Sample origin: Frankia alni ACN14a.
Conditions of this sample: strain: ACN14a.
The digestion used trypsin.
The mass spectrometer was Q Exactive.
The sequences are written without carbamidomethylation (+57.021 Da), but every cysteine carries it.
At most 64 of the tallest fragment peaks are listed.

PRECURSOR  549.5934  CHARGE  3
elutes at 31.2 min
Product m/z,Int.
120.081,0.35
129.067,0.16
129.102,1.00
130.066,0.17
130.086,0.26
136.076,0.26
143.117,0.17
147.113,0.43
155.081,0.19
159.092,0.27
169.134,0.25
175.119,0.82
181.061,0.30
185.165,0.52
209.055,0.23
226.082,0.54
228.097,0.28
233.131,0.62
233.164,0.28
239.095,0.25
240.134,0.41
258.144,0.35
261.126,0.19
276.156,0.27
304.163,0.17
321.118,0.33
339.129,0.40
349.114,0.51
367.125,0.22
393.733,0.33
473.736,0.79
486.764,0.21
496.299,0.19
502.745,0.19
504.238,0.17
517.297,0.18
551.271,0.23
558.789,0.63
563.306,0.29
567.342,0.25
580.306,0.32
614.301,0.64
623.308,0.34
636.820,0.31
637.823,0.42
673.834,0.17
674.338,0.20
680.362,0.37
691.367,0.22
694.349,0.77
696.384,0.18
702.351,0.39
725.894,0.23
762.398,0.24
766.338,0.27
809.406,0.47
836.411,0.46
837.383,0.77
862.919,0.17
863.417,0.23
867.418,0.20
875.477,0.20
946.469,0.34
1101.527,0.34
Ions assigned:
m/z 147.113: y1 +K
m/z 276.156: y2 +E
m/z 517.297: y4 +LQ
m/z 680.362: y5 +Y
m/z 809.406: y6 +E
m/z 946.469: y7 +H
m/z 473.736: y7 2+
m/z 558.789: y9 2+ +GL
m/z 623.308: y10 2+ +E
m/z 673.834: y11 2+ +T
m/z 702.351: y12 2+ +G
m/z 129.102: y1-H2O
m/z 130.086: y1-NH3
m/z 258.144: y2-H2O
m/z 614.301: y10-H2O 2+
m/z 226.082: b2-H2O
m/z 136.076: immonium Y
m/z 674.338: y11 2+ 13C
Best match: ENGTEGLHEYLQEK
How sure: confident
Also possible: none
Modifications: none
Error: -0.0 ppm
Cleavages seen: 10 of 13
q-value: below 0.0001
Organism: Frankia alni
Observed mass: 1645.758 Da
Residues the ladder does not order: E1-N2, G6-L7, L11-Q12